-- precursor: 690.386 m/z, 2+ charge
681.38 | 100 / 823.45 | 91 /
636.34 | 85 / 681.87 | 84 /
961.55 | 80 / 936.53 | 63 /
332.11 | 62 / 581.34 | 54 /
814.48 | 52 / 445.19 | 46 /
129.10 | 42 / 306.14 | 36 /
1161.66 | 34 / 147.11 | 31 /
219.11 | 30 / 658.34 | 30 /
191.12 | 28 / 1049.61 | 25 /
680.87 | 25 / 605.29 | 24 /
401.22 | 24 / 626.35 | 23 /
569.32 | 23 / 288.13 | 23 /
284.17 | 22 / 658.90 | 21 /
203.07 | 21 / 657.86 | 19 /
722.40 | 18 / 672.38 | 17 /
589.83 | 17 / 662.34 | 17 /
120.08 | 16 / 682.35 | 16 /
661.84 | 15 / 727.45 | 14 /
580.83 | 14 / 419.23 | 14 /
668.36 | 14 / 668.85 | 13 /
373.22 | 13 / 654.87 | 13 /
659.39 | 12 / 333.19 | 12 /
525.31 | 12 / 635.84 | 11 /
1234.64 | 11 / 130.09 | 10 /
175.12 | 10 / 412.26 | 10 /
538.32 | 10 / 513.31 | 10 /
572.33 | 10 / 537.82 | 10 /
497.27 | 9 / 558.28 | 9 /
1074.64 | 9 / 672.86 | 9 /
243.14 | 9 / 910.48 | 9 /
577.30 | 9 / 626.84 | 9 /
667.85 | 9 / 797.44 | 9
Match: AFSIFSTLTKHK
ID confidence: very high, 99%
Calculated monoisotopic mass: 1378.7609 Da
Precursor neutral mass: 1378.757 Da
Marked peaks:
681.38 | 100 [prec-H2O++] / 823.45 | 91 [unassigned] /
636.34 | 85 [unassigned] / 681.87 | 84 [prec-NH3++] /
961.55 | 80 [y(8)] / 936.53 | 63 [unassigned] /
332.11 | 62 [unassigned] / 581.34 | 54 [y(10)++] /
814.48 | 52 [y(7)] / 445.19 | 46 [unassigned] /
129.10 | 42 [y(1)-H2O] / 306.14 | 36 [b(3)] /
1161.66 | 34 [y(10)] / 147.11 | 31 [y(1)] /
219.11 | 30 [b(2)] / 658.34 | 30 [unassigned] /
191.12 | 28 [a(2)] / 1049.61 | 25 [unassigned] /
680.87 | 25 [unassigned] / 605.29 | 24 [unassigned] /
401.22 | 24 [b(4)-H2O] / 626.35 | 23 [unassigned] /
569.32 | 23 [unassigned] / 288.13 | 23 [b(3)-H2O] /
284.17 | 22 [y(2)] / 658.90 | 21 [unassigned] /
203.07 | 21 [unassigned] / 657.86 | 19 [unassigned] /
722.40 | 18 [unassigned] / 672.38 | 17 [unassigned] /
589.83 | 17 [unassigned] / 662.34 | 17 [unassigned] /
120.08 | 16 [immonium F] / 682.35 | 16 [unassigned] /
661.84 | 15 [unassigned] / 727.45 | 14 [y(6)] /
580.83 | 14 [unassigned] / 419.23 | 14 [b(4)] /
668.36 | 14 [unassigned] / 668.85 | 13 [unassigned] /
373.22 | 13 [unassigned] / 654.87 | 13 [y(11)++] /
659.39 | 12 [unassigned] / 333.19 | 12 [unassigned] /
525.31 | 12 [unassigned] / 635.84 | 11 [unassigned] /
1234.64 | 11 [unassigned] / 130.09 | 10 [y(1)-NH3] /
175.12 | 10 [unassigned] / 412.26 | 10 [y(3)] /
538.32 | 10 [y(9)++ M+1] / 513.31 | 10 [y(4)] /
572.33 | 10 [y(10)-H2O++] / 537.82 | 10 [y(9)++] /
497.27 | 9 [unassigned] / 558.28 | 9 [unassigned] /
1074.64 | 9 [y(9)] / 672.86 | 9 [unassigned] /
243.14 | 9 [unassigned] / 910.48 | 9 [unassigned] /
577.30 | 9 [unassigned] / 626.84 | 9 [unassigned] /
667.85 | 9 [unassigned] / 797.44 | 9 [unassigned]

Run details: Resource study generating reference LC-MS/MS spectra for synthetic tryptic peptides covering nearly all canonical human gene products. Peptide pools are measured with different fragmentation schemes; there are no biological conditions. Recorded for this sample: run type: standard. These are HCD spectra. Source: synthetic peptides.